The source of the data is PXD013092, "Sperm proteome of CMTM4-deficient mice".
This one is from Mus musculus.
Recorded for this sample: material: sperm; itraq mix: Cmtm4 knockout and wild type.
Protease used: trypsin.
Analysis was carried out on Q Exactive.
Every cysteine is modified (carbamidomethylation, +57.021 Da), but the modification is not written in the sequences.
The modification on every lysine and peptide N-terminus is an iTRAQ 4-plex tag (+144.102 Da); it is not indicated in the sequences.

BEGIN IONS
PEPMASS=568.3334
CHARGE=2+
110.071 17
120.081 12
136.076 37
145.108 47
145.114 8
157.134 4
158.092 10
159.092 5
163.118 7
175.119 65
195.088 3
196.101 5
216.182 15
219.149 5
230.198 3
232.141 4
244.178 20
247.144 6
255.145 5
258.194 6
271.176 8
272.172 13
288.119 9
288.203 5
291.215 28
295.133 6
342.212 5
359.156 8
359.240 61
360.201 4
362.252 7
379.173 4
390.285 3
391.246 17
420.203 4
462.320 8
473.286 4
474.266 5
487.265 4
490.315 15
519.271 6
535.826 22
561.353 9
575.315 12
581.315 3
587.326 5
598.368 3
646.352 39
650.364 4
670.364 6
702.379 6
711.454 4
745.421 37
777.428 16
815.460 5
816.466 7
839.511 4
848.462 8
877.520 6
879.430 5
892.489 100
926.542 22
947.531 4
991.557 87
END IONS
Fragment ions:
  892.489 y8
  175.119 y1
  359.240 y3
  145.108 whole tag
  646.352 y6
  745.421 y7
  244.178 b1
  391.246 b2
  777.428 b6
  490.315 b3
  216.182 a1
  120.081 imm F
  575.315 y5
  158.092 y1-NH3
  561.353 b4
  288.119 ATD internal
  271.176 y2-NH3
  848.462 b7
  462.320 a3
  359.156 ATDA internal
  247.144 FV internal
  342.212 y3-NH3
  474.266 y4
  219.149 FV-CO internal
  288.203 y2
What it could be:
#1 VFVATDAIR (confidence 99%)
Modifications: only the fixed ones | Molecular formula: C49[13C]3H86N13[15N]O14 | Error: +0.3 ppm | Protein: GDP-fucose protein O-fucosyltransferase 2 (Pofut2, Q8VHI3)